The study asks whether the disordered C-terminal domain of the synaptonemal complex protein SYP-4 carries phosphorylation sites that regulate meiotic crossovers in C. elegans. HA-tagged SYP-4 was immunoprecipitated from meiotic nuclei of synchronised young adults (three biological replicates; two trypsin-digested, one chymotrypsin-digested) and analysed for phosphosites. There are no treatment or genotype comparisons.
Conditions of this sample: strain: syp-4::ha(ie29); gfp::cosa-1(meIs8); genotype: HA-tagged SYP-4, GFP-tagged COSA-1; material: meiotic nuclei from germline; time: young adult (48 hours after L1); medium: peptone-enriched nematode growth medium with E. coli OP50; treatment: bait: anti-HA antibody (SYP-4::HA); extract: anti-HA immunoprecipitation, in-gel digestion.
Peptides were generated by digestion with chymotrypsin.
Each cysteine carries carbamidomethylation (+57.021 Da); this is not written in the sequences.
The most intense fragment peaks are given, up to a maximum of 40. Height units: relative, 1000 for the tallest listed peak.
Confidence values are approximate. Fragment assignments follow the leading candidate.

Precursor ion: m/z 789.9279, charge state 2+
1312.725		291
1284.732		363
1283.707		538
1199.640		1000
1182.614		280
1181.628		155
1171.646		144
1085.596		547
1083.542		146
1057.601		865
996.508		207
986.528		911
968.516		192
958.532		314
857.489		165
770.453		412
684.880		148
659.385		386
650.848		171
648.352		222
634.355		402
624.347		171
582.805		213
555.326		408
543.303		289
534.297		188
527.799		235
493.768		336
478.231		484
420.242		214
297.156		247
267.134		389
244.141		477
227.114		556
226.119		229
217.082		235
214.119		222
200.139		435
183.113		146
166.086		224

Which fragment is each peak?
[(166.09, "y1"), (267.13, "y2"), (244.14, "b2"), (555.33, "b5"), (770.45, "b7"), (857.49, "b8"), (986.53, "b9"), (493.77, "b9++"), (1085.60, "b10"), (543.30, "b10++"), (1199.64, "b11"), (1312.73, "b12"), (227.11, "b2-NH3"), (624.35, "b6-H2O"), (420.24, "b8-H2O++"), (968.52, "b9-H2O"), (534.30, "b10-H2O++"), (1181.63, "b11-H2O"), (1182.61, "b11-NH3"), (648.35, "b12-NH3++"), (958.53, "a9"), (1057.60, "a10"), (1171.65, "a11"), (1284.73, "a12"), (214.12, "int VN"), (217.08, "int SE")]

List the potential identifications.
SRPTLSKSEVNITF
ID confidence: firm, 99%

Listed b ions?
b2, b5, b7, b8, b9, b10, b11 and b12.

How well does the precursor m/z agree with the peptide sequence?
The mass error is 0.0 ppm, as the calculated m/z is 789.9279.

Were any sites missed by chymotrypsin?
The peptide has 1, after L5.

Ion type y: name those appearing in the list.
y1 and y2.